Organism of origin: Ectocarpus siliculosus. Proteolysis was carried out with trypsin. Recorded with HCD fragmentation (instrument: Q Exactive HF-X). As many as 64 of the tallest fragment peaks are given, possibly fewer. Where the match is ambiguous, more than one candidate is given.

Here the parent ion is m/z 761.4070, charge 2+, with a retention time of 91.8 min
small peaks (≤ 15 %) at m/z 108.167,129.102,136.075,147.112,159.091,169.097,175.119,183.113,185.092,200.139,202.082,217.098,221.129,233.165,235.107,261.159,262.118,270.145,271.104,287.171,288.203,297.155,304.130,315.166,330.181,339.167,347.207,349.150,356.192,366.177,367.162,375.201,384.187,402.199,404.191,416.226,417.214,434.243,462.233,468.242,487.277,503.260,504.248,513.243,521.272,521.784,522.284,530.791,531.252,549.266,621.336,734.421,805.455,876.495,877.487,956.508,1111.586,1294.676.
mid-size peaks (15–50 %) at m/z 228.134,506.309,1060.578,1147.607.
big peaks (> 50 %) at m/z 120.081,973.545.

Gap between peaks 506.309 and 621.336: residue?
The match is aspartate (D): gap 115.027, residue mass 115.027.

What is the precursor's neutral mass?
1520.799 Da. Working: subtract the proton mass 1.00728 from the m/z, then multiply by 2.

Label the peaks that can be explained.
y1 175.12; y2 288.20; y4 506.31; y5 621.34; y6 734.42; y7 805.46; y8 876.50; y9 973.55; y9²⁺ 487.28; y10 1060.58; y10²⁺ 530.79; y11 1147.61; y12 1294.68; b3 228.13; b4 375.20; b5 462.23; b6 549.27; y10-H2O²⁺ 521.78; y10-NH3²⁺ 522.28; b6-H2O 531.25; a3 200.14; a4 347.21; a6 521.27; PA internal 169.10; SP internal 185.09; FS-H2O internal 217.10; LF-CO internal 233.17; FS internal 235.11; LF internal 261.16; PAALD internal 468.24; imm(F) 120.08

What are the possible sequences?
GGLFSSPAALDAFLR
Assignment confidence: 99%

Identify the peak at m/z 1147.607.
The identity of the m/z 1147.607 peak is y11: the last 11 residues (SSPAALDAFLR), charge 1+.

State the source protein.
Calcium/calmodulin-dependent protein kinase IV (PK, D8LEH8), residues 793 to 807.

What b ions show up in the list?
b3, b4, b5 and b6.